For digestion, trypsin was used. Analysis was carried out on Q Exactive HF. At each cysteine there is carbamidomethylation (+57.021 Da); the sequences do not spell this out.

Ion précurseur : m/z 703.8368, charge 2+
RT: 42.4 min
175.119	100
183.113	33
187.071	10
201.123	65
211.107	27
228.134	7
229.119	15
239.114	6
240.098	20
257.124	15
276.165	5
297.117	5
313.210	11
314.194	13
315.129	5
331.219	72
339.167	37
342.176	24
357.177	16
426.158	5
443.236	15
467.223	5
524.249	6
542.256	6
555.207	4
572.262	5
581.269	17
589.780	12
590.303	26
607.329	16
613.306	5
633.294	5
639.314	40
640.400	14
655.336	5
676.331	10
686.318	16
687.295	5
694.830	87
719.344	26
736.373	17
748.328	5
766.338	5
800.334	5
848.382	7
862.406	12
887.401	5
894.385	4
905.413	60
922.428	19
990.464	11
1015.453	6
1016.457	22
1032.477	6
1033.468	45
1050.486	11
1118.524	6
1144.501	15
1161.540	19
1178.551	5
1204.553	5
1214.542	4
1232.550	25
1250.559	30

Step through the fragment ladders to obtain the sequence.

The precursor m/z of 703.8368 at charge 2+ translates to a neutral mass of 1405.659 Da.

y series, C-terminal residue first, counted from water plus a proton (19.018):
y1 175.119: +156.101 = R
y2 331.219: +156.100 = R
y4 607.329: +276.110 = tentatively E + F, order unknown
y5 736.373: +129.044 = E
y7 922.428: +186.055 = tentatively A + D, or E + G, order unknown
y8 1050.486: +128.058 = Q
y9 1178.551: +128.065 = Q
Gap from the last y ion to MH+: 228.12 = tentatively D + L/I, or E + V, order unknown

Take a proton (1.007) as the start and read the b series from the N-terminus:
b2 229.119: +228.112 = tentatively D + L/I, or E + V, or M + P, order unknown
b3 357.177: +128.058 = Q
b5 542.256: +185.079 = tentatively A + N, or G + Q, order unknown
b7 800.334: +258.078 = a gap consistent with E + E
b(n) 1232.550: +432.216 = an unread stretch
End of the b ladder to MH+ - H2O: 156.11 = R

b 542.256 plus y 922.428 differs from the neutral mass plus two protons by 57.01 = G
b 542.256 plus y 736.373 differs from the neutral mass plus two protons by 129.04 = E

Putting the steps together: [228.112]QQGEE[276.110]RR. This is not a full sequence.

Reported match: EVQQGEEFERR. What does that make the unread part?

228.112: EV, 228.111 by calculation
276.110: FE, 276.111 by calculation
Its calculated mass is 1405.659 Da, and the precursor gives 1405.659.

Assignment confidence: confident
Fragment annotation:
y1 175.119
GE internal 187.071
a2 201.123
b2-H2O 211.107
VQ internal 228.134
b2 229.119
QQ internal 257.124
QGE-H2O internal 297.117
y2-H2O 313.210
y2-NH3 314.194
QGE internal 315.129
y2 331.219
b3-H2O 339.167
b3 357.177
y3-NH3 443.236
b4-H2O 467.223
b5-H2O 524.249
b5 542.256
y9-NH3^2 581.269
y9^2 589.780
y4-NH3 590.303
y4 607.329
y10^2 639.314
precursor-H2O^2 694.830
y5-NH3 719.344
y5 736.373
b7 800.334
y6-NH3 848.382
y7-NH3 905.413
y7 922.428
y8-H2O 1032.477
y8-NH3 1033.468
y8 1050.486
y9 1178.551
a10 1204.553
b10-H2O 1214.542
b10 1232.550